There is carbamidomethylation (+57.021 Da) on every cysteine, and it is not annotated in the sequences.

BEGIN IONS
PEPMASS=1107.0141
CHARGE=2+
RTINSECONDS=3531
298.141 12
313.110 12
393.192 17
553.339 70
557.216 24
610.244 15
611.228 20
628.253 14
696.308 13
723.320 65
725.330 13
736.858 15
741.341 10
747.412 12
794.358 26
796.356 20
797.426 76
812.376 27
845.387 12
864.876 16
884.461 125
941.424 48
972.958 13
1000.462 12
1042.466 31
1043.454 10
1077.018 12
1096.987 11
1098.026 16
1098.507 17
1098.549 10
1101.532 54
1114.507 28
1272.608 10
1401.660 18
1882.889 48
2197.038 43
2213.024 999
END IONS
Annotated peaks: {"553.339": "y5", "797.426": "y7 +PM(+15.99)", "884.461": "y8 +S", "1272.608": "y12", "1401.660": "y13 +E", "736.858": "y14^2 +A", "1882.889": "y18", "557.216": "b5", "628.253": "b6 +A", "741.341": "b7 +L", "812.376": "b8 +A", "941.424": "b9 +E", "1042.466": "b10 +T", "313.110": "b3-18", "610.244": "b6-18", "611.228": "b6-17", "723.320": "b7-18", "794.358": "b8-18", "1098.026": "parent-18^2", "1098.507": "parent-17^2", "2213.024": "parent", "298.141": "internal PEA"}
Peptide candidates: {"ENSPEALAETASESPM(+15.99)PPLAR": "99%"}
Formula: C92H149N25O36S; Theoretical neutral mass: 2212.0318 Da; Mass error: -8.2 ppm; Share of listed intensity explained: 85%; Bonds covered: 10 of 20; Protein match: Na(+)/H(+) exchange regulatory cofactor NHE-RF1 (NHERF1, Q3SZK8); Order not fixed by the main ion series: E1-S3, P4-E5, A11-E13, P15-M16, P17-R21

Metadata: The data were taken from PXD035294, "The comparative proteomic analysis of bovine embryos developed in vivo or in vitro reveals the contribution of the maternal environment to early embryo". The biological source of the sample is Bos taurus. Recorded for this sample: material: pool of 4 embryos; time: blastocyst. The protein sample was treated with trypsin for digestion. Note that the instrument was timsTOF.